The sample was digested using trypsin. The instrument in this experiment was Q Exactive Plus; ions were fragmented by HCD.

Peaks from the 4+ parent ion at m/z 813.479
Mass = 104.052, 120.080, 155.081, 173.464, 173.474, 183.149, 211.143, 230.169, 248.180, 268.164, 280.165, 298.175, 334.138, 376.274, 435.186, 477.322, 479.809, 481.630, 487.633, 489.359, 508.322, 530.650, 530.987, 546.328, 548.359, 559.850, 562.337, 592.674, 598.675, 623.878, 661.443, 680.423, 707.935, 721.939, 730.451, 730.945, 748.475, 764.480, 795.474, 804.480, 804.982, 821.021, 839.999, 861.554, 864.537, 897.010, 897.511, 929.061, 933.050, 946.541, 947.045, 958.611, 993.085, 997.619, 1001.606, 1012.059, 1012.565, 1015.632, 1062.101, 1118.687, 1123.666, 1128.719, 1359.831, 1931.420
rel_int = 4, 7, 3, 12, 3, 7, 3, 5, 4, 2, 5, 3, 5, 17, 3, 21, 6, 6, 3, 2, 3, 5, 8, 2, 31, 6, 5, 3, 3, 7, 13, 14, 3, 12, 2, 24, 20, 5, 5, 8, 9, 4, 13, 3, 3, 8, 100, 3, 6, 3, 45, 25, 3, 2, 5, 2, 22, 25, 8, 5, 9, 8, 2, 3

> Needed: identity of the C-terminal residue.
K (lysine).

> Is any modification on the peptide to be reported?
Yes. What should be reported: a TMT 6/10/11-plex tag on the N-terminus, a TMT 6/10/11-plex tag on K1 and a TMT 6/10/11-plex tag on K24.

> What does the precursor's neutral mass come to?
3249.887 Da, from (m/z − 1.00728) × 4.

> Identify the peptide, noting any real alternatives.
[TMT6plex]-K[TMT6plex]FLVGDQLTFADVMVLGPLSLATK[TMT6plex] (prob. 0.99)

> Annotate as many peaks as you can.
104.052 -> M immonium, 120.080 -> F immonium, 155.081 -> internal GP, 183.149 -> internal PL-CO, 211.143 -> internal PL, 230.169 -> tag ion, 268.164 -> internal LGP, 280.165 -> internal PLS-H2O, 298.175 -> internal PLS, 334.138 -> internal FAD, 376.274 -> y1+, 435.186 -> internal TFAD, 477.322 -> y2+, 479.809 -> y7++, 508.322 -> y8++, 548.359 -> y3+, 559.850 -> b6++, 623.878 -> b7++, 661.443 -> y4+, 680.423 -> b8++, 721.939 -> b9-H2O++, 730.945 -> b9++, 748.475 -> y5+, 795.474 -> b10-H2O++, 804.480 -> b10++, 804.982 -> b10++ iso1, 839.999 -> b11++, 861.554 -> y6+, 897.511 -> b12++, 946.541 -> y16++, 947.045 -> b13++, 958.611 -> y7+, 997.619 -> y8-H2O+, 1012.565 -> b14++, 1015.632 -> y8+, 1062.101 -> b15++, 1118.687 -> b6+, 1128.719 -> y9+, 1359.831 -> b8+

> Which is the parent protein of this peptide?
Glutathione S-transferase-like protein (CTHT_0020140, G0S391, Chaetomium thermophilum), residues 156 to 179.